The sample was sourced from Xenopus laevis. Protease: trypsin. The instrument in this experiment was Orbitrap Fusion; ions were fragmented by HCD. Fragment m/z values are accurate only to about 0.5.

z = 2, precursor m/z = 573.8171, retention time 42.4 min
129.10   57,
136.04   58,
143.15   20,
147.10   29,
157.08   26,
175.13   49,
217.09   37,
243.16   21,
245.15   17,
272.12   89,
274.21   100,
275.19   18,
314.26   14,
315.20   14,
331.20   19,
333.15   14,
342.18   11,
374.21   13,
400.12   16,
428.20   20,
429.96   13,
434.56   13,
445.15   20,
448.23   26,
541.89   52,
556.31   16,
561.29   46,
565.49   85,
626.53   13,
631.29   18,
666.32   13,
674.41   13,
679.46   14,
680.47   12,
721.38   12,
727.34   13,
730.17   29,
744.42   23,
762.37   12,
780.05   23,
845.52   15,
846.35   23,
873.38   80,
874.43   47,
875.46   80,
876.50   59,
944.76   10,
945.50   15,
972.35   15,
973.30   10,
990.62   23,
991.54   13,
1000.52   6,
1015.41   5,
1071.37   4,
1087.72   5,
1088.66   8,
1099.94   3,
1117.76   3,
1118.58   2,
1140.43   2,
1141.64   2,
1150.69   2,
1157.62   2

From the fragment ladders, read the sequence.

Precursor m/z 573.8171 at 2+ works out to 1145.620 Da neutral mass.

y series (read from the C-terminus; start 19.018, water plus a proton):
y1 175.13: +156.11 = R
y2 274.21: +99.08 = V
y(n) 679.46: +405.25 = an unresolved gap
y(n) 875.46: +196.00 = possibly P + V (order not shown)
y(n) 990.62: +115.16 = D
From the last y ion to the intact peptide (MH+): 156.01 = R

b series | from N-terminus | start H+ (1.007):
b2 272.12: +271.11 = possibly D + R (order not shown)
b(n) 631.29: +359.17 = an unresolved gap
b(n) 744.42: +113.13 = L/I
b(n) 873.38: +128.96 = E
MH+ minus water minus the last b ion: 255.24 = possibly R + V (order not shown)

Joining the ladders at b 631.29 and y 679.46: 163.12 = Y

So far the sequence reads RD(196.00 Da)YLEVR, with masses in place of the unread parts. Any L could be I.

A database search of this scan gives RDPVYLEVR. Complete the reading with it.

PV accounts for the 196.00 gap (calc. 196.121).
Total: 1145.619 Da calculated, 1145.620 Da from the precursor.

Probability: 0.99
Identified fragments: 129.10 a1; 136.04 Y immonium; 157.08 y1-18; 175.13 y1; 272.12 b2; 274.21 y2; 631.29 b5; 679.46 y5; 727.34 b6-17; 744.42 b6; 873.38 b7; 874.43 b7+i; 875.46 y7; 990.62 y8; 991.54 y8+i